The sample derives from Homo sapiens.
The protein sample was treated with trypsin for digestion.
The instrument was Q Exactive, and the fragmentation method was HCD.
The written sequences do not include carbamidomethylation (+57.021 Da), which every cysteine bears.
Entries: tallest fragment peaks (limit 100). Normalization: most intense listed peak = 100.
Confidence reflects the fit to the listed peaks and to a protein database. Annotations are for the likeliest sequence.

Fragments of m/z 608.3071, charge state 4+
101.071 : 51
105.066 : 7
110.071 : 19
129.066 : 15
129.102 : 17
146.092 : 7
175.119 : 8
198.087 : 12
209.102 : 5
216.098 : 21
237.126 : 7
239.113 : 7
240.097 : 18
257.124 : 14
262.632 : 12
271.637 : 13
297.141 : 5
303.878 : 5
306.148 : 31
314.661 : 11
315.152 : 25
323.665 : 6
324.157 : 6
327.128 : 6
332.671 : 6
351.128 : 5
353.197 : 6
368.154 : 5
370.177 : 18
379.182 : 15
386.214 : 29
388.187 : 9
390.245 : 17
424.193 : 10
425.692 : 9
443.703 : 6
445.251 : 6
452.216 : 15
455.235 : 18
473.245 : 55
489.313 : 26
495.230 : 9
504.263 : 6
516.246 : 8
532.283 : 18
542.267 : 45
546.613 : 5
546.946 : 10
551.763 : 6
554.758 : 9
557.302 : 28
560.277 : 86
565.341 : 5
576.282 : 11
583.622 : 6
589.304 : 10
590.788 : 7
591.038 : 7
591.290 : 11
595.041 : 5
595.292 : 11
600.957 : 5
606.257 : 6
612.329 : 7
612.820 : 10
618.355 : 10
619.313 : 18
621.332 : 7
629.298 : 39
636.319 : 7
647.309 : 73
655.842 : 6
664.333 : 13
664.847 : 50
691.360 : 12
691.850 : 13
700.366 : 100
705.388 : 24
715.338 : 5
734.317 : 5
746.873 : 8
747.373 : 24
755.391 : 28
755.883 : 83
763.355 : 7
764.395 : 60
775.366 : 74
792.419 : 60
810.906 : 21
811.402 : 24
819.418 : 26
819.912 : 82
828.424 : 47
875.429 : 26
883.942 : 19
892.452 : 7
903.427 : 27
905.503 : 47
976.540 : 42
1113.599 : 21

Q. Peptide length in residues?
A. 23 residues.

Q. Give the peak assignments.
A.
  390.245 y3
  489.313 y4
  618.355 y5
  705.388 y6
  353.197 y6(2+)
  792.419 y7
  905.503 y8
  976.540 y9
  1113.599 y10
  557.302 y10(2+)
  621.332 y11(2+)
  664.847 y12(2+)
  700.366 y13(2+)
  764.395 y14(2+)
  828.424 y15(2+)
  892.452 y16(2+)
  386.214 b4
  473.245 b5
  237.126 b5(2+)
  560.277 b6
  647.309 b7
  324.157 b7(2+)
  775.366 b8
  388.187 b8(2+)
  903.427 b9
  452.216 b9(2+)
  516.246 b10(2+)
  551.763 b11(2+)
  763.355 b15(2+)
  129.102 y1-H2O
  612.329 y11-H2O(2+)
  612.820 y11-NH3(2+)
  655.842 y12-H2O(2+)
  691.360 y13-H2O(2+)
  691.850 y13-NH3(2+)
  755.391 y14-H2O(2+)
  755.883 y14-NH3(2+)
  819.418 y15-H2O(2+)
  883.942 y16-NH3(2+)
  455.235 b5-H2O
  542.267 b6-H2O
  271.637 b6-H2O(2+)
  629.298 b7-H2O
  315.152 b7-H2O(2+)
  379.182 b8-H2O(2+)
  443.703 b9-NH3(2+)
  445.251 a5
  532.283 a6
  619.313 a7
  747.373 a8
  875.429 a9
  198.087 int(SQ-H2O)
  209.102 int(HA)
  216.098 int(SQ)
  257.124 int(QQ)
  424.193 int(ASQH)
  101.071 immonium Q
  110.071 immonium H

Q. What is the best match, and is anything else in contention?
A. RASASSSQQQASQHALSSEVSRK
Estimated confidence: 99%

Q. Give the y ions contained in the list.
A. y3, y4, y5, y6, y7, y8, y9, y10, y11, y12, y13, y14, y15 and y16.

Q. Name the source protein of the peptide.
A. Myomesin-1 (MYOM1, P52179), residues 63 to 85.